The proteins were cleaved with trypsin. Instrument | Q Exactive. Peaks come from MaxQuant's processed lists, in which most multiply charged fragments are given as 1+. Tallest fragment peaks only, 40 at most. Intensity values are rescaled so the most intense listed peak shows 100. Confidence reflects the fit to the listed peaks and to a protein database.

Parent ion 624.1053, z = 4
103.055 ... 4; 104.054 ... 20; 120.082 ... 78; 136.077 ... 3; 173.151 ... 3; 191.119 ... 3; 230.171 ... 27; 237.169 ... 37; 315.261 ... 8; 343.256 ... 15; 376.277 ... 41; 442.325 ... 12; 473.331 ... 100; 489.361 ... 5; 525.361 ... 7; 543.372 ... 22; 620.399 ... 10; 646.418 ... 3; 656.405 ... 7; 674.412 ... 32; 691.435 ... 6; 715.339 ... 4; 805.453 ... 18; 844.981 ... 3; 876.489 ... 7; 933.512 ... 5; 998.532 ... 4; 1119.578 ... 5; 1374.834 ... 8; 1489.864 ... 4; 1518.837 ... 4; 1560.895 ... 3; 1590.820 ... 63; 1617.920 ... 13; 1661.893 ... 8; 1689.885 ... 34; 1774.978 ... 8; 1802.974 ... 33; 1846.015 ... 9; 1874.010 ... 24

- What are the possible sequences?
  [TMT6plex]-IVTMMAGADSIRDVIAFPK[TMT6plex] 99%

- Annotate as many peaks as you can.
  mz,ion
104.054,imm. M
120.082,imm. F
230.171,cleaved tag
237.169,y2^2
315.261,a1
343.256,b1
376.277,y1
442.325,b2
473.331,y2
525.361,b3-18
543.372,b3
620.399,y3
646.418,a4
656.405,b4-18
674.412,b4
691.435,y4
805.453,b5
844.981,y14^2
876.489,b6
933.512,b7
1119.578,b9
1374.834,y10
1489.864,y11
1560.895,y12
1590.820,b13
1617.920,y13
1661.893,a14
1689.885,b14
1774.978,a15
1802.974,b15
1846.015,a16
1874.010,b16

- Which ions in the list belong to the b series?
  b1, b2, b3, b4, b5, b6, b7, b9, b13, b14, b15 and b16.